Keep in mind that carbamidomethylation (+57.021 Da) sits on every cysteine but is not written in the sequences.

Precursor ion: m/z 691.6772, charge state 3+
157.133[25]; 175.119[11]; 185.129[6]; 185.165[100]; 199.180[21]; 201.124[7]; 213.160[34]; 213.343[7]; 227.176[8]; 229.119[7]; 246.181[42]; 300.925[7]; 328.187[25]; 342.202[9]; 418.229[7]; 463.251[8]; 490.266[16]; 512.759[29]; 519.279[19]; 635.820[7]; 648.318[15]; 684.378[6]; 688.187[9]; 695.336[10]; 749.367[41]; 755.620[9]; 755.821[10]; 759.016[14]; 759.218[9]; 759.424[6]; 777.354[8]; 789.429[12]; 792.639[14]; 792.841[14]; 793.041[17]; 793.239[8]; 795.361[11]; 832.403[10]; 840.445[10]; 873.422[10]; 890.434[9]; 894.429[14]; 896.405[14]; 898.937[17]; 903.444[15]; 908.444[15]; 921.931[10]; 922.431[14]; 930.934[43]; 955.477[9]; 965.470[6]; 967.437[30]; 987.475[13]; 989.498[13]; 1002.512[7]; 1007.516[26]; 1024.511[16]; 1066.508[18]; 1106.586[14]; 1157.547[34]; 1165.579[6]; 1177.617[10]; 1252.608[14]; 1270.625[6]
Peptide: VLDLQDHSVVAM[+15.9949]TETGDVK (confident)
Modified residues: oxidation on M12; Chemical formula: C87H145N23O33S; Theoretical neutral mass: 2072.0096 Da; Precursor error: +0.1 ppm; Explained intensity: 62%; Backbone bonds with an ion: 14 of 18; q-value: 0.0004; Measured neutral mass: 2072.010 Da; Order not fixed by the main ion series: L4-D6, G16-D17, V18-K19
Explained peaks:
  185.165 a2
  201.124 int(LD-CO)
  213.160 b2
  229.119 int(LD)
  246.181 y2
  328.187 b3
  342.202 int(LDL)
  418.229 y4
  519.279 y5
  648.318 y6
  695.336 y13(2+)
  749.367 y7
  832.403 y8-CH4SO
  873.422 y16(2+)
  890.434 b8-H2O
  896.405 y8
  898.937 y17-CH4SO(2+)
  903.444 y9-CH4SO
  908.444 b8
  921.931 y17-H2O(2+)
  922.431 y17-NH3(2+)
  930.934 y17(2+)
  955.477 y18-CH4SO(2+)
  967.437 y9
  987.475 y18(2+)
  989.498 b9-H2O
  1002.512 y10-CH4SO
  1007.516 b9
  1066.508 y10
  1106.586 b10
  1165.579 y11
  1177.617 b11
  1252.608 y12

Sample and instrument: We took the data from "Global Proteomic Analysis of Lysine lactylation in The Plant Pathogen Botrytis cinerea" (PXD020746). Conditions of this sample: organism: Botrytis cinerea; strain: B05.10; material: mycelium; genotype: wild type; medium: YEPD; extract: anti-lactyllysine enriched tryptic peptides. Peptides were produced with trypsin as the protease. Recorded with HCD fragmentation (instrument: Q Exactive HF).